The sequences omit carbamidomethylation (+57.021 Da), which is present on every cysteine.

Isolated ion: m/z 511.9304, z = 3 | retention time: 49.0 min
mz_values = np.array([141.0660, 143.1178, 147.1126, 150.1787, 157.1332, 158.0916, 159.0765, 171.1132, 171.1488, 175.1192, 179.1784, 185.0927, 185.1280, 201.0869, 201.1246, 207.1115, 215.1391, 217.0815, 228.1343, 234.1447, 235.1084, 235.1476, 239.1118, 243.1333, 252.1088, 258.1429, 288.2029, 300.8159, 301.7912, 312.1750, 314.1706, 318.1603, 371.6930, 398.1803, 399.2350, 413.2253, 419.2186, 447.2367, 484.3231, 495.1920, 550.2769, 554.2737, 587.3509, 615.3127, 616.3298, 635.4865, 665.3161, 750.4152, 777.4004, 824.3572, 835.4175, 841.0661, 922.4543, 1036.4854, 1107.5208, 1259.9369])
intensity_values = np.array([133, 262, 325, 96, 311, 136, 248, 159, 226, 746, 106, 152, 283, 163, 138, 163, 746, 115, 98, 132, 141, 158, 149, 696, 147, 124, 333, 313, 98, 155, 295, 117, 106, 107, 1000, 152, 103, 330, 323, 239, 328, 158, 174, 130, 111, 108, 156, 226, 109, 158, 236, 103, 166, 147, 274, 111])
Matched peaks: 158.0916: y1-NH3, 175.1192: y1, 215.1391: a2, 243.1333: b2, 258.1429: int SGL, 312.1750: y2, 314.1706: b3, 413.2253: y3, 550.2769: y4, 554.2737: y10²⁺, 665.3161: y5, 835.4175: y7, 922.4543: y8, 1036.4854: y9, 1107.5208: y10
ID: LEAIANSGLDHTHR - 99%
PTMs: none
Elemental formula: C64H104N22O22
Explained intensity: 36%
Cleavages seen: 11 of 13
Species: Rattus norvegicus
Residues whose order the peaks leave open: L1-E2, G8-L9

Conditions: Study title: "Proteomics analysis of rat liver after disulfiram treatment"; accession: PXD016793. Sample source (organism): Rattus norvegicus. Experimental condition: strain: Sprague-Dawley; material: liver; treatment: none (standard diet alone); dose: 0 mg/kg body weight; medium: standard diet; time: 12 weeks. Protein digestion was performed with trypsin. Fragmentation by HCD; spectra measured on Q Exactive.